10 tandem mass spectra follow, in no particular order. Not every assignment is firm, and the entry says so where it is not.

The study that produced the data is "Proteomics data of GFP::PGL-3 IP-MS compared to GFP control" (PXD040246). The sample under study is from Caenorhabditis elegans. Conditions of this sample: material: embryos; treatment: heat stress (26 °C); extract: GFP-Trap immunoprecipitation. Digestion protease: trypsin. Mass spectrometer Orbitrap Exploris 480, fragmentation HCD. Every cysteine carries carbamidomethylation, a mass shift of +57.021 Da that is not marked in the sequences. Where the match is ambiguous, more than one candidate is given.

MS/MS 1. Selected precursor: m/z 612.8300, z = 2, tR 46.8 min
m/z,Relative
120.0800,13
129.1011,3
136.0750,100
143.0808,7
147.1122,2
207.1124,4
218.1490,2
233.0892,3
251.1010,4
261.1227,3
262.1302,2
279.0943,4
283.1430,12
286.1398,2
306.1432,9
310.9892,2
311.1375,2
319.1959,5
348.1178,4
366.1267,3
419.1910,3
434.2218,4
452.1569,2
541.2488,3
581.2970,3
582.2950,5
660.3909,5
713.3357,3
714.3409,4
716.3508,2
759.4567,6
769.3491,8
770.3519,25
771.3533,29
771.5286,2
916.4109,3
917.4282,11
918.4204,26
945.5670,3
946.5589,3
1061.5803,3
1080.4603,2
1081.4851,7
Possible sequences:
#1 YDSVVDALITK selected as M+1 (0.80)
#2 something unlisted (0.20)
Fragment assignments: 129.10 y_1-18, 136.08 immonium Y, 147.11 y_1, 251.10 a_2, 279.09 b_2, 286.14 VDA internal, 348.12 b_3-18, 366.13 b_3, 660.39 y_6, 759.46 y_7, 945.57 y_9

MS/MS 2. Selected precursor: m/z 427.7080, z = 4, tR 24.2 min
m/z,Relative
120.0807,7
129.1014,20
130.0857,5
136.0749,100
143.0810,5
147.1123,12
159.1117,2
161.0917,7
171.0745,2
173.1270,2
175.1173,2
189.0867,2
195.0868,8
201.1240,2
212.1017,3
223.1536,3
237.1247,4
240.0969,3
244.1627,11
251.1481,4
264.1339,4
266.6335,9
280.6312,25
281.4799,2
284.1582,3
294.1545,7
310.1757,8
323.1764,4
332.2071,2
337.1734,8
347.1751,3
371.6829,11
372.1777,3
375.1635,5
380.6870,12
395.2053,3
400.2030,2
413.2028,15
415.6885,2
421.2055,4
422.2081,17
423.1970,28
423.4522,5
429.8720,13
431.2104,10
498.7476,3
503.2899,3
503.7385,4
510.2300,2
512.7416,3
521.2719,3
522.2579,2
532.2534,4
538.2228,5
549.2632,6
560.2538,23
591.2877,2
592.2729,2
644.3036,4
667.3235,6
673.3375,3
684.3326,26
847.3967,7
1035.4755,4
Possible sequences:
#1 HGVEHLSTYYT[Dehydrated]QYK (0.80)
#2 something unlisted (0.20)
Fragment assignments: 129.10 y_1-18, 130.09 y_1-17, 136.07 immonium Y, 147.11 y_1, 161.09 ST-28 internal, 171.07 ST-18 internal, 173.13 LS-28 internal, 189.09 ST internal, 195.09 b_2, 201.12 LS internal, 212.10 b_4^2, 223.15 HL-28 internal, 251.15 HL internal, 280.63 b_5^2, 294.15 b_3, 310.18 y_2, 337.17 b_6^2, 371.68 b_7-18^2, 375.16 YT[Dehydrated]Q internal, 380.69 b_7^2, 395.21 a_4, 415.69 y_6-17^2, 421.21 y_3-17, 422.21 b_8-18^2, 423.20 b_4, 423.45 p-17^4, 431.21 b_8^2, 503.74 b_9-18^2, 512.74 b_9^2, 521.27 y_4, 560.25 b_5, 673.34 b_6, 684.33 y_5, 847.40 y_6, 1035.48 y_8

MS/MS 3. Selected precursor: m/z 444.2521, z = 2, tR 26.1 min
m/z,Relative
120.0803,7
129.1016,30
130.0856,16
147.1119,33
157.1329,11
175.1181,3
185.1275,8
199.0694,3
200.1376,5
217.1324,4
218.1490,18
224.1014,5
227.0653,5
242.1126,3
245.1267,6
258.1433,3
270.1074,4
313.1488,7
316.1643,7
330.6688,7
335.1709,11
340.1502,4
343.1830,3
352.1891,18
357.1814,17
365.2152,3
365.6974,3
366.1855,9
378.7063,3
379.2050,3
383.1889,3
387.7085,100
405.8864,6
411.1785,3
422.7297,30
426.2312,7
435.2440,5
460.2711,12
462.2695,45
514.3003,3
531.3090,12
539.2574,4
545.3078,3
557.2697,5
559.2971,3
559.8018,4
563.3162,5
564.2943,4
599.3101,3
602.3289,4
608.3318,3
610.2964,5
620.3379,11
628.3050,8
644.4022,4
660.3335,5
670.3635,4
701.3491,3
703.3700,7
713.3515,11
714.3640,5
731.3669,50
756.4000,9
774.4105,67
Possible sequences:
#1 LAT[Dehydrated]GTPFAK (0.90)
Mods: dehydration on T3
Mass error: -1.8 ppm
From protein: Nucleolin homolog 1 (nucl-1, O45181)
Residues: 211-219
Stretches of unproven order: none
Fragment assignments: 120.08 immonium F, 129.10 y_1-18, 130.09 y_1-17, 147.11 y_1, 157.13 a_2, 185.13 b_2, 200.14 y_2-18, 217.13 PF-28 internal, 218.15 y_2, 224.10 T[Dehydrated]GT-18 internal, 242.11 T[Dehydrated]GT internal, 245.13 PF internal, 313.15 AT[Dehydrated]GT internal, 316.16 PFA internal, 343.18 y_7-18^2, 352.19 y_7^2, 365.22 y_3, 378.71 y_8-18^2, 387.71 y_8^2, 426.23 b_5, 435.24 p-18^2, 462.27 y_4, 545.31 y_5-18, 563.32 y_5, 602.33 y_6-18, 620.34 y_6, 703.37 y_7, 756.40 y_8-18, 774.41 y_8

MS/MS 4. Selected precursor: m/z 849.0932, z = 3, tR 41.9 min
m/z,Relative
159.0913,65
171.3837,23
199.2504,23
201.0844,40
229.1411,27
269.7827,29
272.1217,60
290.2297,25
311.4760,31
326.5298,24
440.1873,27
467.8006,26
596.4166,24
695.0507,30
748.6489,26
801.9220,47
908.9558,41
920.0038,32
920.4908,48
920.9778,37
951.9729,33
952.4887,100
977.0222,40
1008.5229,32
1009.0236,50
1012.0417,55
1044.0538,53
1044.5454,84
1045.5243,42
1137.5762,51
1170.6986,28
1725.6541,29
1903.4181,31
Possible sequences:
#1 EAAWAISN[Deamidated]VTISGRPNQVEQM[Oxidation]VK (0.75)
#2 EAAWAISNVTISGRPN[Deamidated]QVEQM[Oxidation]VK (0.05)
#3 something unlisted (0.20)
The site of the modification is ambiguous.
Fragment assignments, assuming the first: 159.09 immonium W, 201.08 b_2, 272.12 b_3, 440.19 b_4-18, 801.92 y_14^2, 908.96 y_16^2, 952.49 y_17^2, 977.02 y_18-64^2, 1009.02 y_18^2, 1044.55 y_19^2, 1137.58 y_20^2

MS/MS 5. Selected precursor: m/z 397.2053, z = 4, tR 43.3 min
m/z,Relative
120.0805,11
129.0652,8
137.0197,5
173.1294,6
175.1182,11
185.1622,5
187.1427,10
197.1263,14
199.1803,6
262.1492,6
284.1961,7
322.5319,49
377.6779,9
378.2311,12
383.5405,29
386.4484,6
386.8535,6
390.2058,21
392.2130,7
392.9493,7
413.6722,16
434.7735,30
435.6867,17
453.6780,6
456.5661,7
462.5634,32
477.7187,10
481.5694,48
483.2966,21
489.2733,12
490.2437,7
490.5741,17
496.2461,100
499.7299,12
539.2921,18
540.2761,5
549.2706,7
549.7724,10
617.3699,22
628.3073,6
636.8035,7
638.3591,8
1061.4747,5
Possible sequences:
#1 VTIQQFVDKVQSR + a calcium ion in place of two protons (+37.947 Da) (site open) (0.90)
From protein: Vitellogenin-6 (vit-6, P18948)
Residues: 423-435
Fragment assignments: 120.08 immonium F, 173.13 a_2, 175.12 y_1, 262.15 y_2, 390.21 y_3, 392.95 p-17^4, 462.56 y_11^3, 489.27 y_4, 496.25 y_12^3, 549.27 b_9^2, 549.77 b_9^2+i, 617.37 y_5, 636.80 y_10^2

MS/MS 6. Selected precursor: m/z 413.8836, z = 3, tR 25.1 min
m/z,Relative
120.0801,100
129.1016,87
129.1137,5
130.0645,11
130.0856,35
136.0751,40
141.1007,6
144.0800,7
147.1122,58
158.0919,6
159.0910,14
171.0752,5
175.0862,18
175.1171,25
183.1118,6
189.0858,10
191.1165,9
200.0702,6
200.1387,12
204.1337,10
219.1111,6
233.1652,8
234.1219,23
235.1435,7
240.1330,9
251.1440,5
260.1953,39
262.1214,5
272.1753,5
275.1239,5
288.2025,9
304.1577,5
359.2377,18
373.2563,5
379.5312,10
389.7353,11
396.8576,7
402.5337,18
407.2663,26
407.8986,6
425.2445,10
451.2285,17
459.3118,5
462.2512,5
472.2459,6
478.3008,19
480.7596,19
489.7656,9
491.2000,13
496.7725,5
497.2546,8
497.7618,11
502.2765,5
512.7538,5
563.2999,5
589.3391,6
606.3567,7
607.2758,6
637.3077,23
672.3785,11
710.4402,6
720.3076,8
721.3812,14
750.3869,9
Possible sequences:
#1 NFEKDQAFIK (0.75)
#2 something unlisted (0.25)
Fragment assignments: 120.08 immonium F, 129.10 y_1-18, 130.09 y_1-17, 147.11 y_1, 191.12 AF-28 internal, 204.13 y_3^2, 219.11 AF internal, 234.12 a_2, 260.20 y_2, 262.12 b_2, 407.27 y_3, 425.24 y_7^2, 478.30 y_4, 480.76 y_8-18^2, 489.77 y_8^2, 563.30 y_9^2, 589.34 y_5-17, 606.36 y_5, 721.38 y_6

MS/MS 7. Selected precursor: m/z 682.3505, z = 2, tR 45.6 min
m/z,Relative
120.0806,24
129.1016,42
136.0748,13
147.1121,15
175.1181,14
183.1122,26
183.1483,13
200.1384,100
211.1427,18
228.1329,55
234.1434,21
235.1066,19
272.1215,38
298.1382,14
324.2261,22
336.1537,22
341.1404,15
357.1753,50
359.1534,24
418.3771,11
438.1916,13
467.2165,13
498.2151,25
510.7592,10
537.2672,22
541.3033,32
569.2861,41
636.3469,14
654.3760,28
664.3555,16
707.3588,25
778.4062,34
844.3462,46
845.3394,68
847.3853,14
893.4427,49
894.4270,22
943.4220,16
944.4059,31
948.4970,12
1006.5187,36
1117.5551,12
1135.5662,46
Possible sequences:
#1 NLELDAAVDQFK selected as M+1 (0.99)
Mods: none
From protein: Zygote defective protein 12 (zyg-12, Q23529)
Residues: 311-322
Stretches of unproven order: N1-L2, D9-F11
Fragment assignments: 120.08 immonium F, 129.10 y_1-18, 147.11 y_1, 200.14 a_2, 228.13 b_2, 357.18 b_3, 537.27 y_4, 636.35 y_5, 707.36 y_6, 778.41 y_7, 893.44 y_8, 1006.52 y_9, 1117.56 y_10-18, 1135.57 y_10

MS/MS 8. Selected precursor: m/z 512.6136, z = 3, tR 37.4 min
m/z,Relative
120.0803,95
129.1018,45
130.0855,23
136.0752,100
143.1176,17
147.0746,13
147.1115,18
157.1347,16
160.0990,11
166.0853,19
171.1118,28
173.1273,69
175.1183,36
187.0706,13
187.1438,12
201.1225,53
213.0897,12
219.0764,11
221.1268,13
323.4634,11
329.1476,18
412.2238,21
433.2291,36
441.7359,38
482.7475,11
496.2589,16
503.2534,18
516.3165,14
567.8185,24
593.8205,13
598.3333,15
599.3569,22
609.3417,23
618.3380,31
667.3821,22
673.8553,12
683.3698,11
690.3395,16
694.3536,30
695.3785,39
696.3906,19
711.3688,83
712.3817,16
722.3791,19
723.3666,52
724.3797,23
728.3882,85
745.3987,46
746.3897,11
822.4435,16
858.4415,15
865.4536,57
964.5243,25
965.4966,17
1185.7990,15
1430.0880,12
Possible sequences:
#1 IGETGLVHPDELVR selected as M+1 (0.99)
Mods: none
From protein: Low-density lipoprotein receptor-related protein (lrp-1, Q04833)
Residues: 826-839
Stretches of unproven order: G5-L6, P9-D10, E11-V13
Fragment assignments: 143.12 a_2, 171.11 b_2, 175.12 y_1, 433.23 y_7^2, 516.32 y_4, 567.82 y_10^2, 609.34 y_11-18^2, 618.34 y_11^2, 673.86 y_12-18^2, 711.37 y_13^2, 728.39 y_6, 865.45 y_7, 964.52 y_8

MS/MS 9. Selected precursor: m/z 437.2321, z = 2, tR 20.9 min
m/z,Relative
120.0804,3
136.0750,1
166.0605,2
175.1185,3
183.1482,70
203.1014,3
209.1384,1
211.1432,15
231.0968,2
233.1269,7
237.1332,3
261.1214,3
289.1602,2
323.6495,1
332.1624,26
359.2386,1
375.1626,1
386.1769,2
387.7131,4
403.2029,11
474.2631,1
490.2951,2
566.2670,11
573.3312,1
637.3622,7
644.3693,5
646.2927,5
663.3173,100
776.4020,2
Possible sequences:
#1 PIPYNGGR (0.99)
Mods: none
Mass error: -0.9 ppm
From protein: Protein disulfide-isomerase (pdi-3, G5ED07)
Residues: 449-456
Stretches of unproven order: none
Fragment assignments: 136.08 immonium Y, 175.12 y_1, 183.15 a_2, 211.14 b_2, 233.13 PY-28 internal, 261.12 PY internal, 289.16 y_3, 323.65 y_6-17^2, 332.16 y_6^2, 375.16 PYN internal, 386.18 y_4-17, 403.20 y_4, 566.27 y_5, 646.29 y_6-17, 663.32 y_6, 776.40 y_7

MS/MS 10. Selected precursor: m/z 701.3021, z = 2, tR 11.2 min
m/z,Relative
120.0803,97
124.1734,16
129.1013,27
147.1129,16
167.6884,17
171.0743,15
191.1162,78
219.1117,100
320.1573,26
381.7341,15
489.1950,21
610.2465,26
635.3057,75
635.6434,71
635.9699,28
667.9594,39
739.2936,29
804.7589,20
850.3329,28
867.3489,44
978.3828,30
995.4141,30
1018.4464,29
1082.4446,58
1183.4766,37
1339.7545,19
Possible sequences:
#1 FATSQQESNS[Formyl]M[Oxidation]K (0.45)
#2 FATSQQES[Formyl]NSM[Oxidation]K (0.45)
The site of the modification is ambiguous.
From protein: Vitellogenin-6 (vit-6, P18948)
Residues: 87-98
Fragment assignments, assuming the first: 120.08 immonium F, 129.10 y_1-18, 147.11 y_1, 191.12 a_2, 219.11 b_2, 320.16 b_3, 489.20 y_8-18^2, 610.25 y_5, 739.29 y_6, 850.33 y_7-17, 867.35 y_7, 978.38 y_8-17, 995.41 y_8, 1018.45 y_9-64, 1082.44 y_9, 1183.48 y_10